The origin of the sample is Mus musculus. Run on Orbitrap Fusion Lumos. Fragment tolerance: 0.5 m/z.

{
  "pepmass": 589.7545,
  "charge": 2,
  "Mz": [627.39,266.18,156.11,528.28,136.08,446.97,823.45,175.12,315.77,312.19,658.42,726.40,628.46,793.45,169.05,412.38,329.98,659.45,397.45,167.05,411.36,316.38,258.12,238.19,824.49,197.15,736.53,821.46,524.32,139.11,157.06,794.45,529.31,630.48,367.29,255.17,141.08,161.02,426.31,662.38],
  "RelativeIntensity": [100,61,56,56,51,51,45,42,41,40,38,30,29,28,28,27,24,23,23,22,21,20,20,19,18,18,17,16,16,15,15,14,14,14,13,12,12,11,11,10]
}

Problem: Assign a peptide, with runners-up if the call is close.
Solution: GMS[Phospho]PVVSEHR
ID confidence: 99%

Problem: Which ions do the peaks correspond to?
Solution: a2 161.02 | y1 175.12 | b3-98 258.12 | y2 312.19 | y7^2 412.38 | y8-98^2 446.97 | y4 528.28 | y4+i 529.31 | y5 627.39 | y5+i 628.46 | y6 726.40 | y7 823.45 | y7+i 824.49

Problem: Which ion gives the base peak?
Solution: m/z 627.39 is identified as y5, representing the last 5 residues (VSEHR), charge 1+.

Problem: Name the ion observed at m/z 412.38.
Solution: m/z 412.38 is due to y7^2, that is, the last 7 residues (PVVSEHR), charge 2+.

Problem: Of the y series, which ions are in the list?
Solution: y1, y2, y4, y5, y6 and y7.